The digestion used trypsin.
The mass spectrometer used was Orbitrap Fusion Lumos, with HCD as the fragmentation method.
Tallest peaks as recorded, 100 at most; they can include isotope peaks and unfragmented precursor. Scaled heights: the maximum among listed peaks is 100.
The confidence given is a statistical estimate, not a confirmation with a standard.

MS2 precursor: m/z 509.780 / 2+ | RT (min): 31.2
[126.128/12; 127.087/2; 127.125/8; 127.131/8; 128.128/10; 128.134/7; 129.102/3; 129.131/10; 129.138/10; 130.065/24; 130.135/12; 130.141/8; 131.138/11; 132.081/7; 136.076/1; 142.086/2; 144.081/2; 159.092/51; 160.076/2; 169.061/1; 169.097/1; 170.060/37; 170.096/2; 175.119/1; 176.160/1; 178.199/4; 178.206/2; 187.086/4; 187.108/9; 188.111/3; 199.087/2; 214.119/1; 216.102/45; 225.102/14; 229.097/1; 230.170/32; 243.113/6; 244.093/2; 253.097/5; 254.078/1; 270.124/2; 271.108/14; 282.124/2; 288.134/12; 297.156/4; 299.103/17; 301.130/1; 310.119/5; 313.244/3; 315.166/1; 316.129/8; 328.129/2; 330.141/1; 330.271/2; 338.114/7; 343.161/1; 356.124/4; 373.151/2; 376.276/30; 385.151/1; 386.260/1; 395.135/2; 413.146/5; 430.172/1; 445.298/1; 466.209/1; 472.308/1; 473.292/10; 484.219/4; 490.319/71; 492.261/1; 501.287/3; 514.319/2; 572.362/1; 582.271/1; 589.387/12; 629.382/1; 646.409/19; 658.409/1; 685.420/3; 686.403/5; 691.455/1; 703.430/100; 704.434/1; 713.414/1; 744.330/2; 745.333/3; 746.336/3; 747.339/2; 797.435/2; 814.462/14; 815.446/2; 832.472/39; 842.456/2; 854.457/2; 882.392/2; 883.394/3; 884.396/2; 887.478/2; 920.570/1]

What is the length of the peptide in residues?
7 residues in total.

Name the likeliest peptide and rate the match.
WEGGVNK[+229.1629] (confidence 99%)

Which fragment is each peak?
703.430 is y5+; 490.319 is y2+; 159.092 is immonium W; 832.472 is y6+; 230.170 is cleaved tag; 376.276 is y1+; 646.409 is y4+; 814.462 is y6-H2O+; 130.135 is reporter; 126.128 is reporter; 589.387 is y3+; 288.134 is a2+; 131.138 is reporter; 473.292 is y2-NH3+; 129.138 is reporter; 128.128 is reporter; 129.131 is reporter; 130.141 is reporter; 316.129 is b2+; 127.125 is reporter; 127.131 is reporter; 128.134 is reporter; 686.403 is y5-NH3+; 373.151 is b3+; 815.446 is y6-NH3+; 244.093 is internal EGG; 430.172 is b4+; 214.119 is internal VN; 472.308 is y2-H2O+; 629.382 is y4-NH3+; 704.434 is y5+ M+1; 572.362 is y3-NH3+; 343.161 is internal EGGV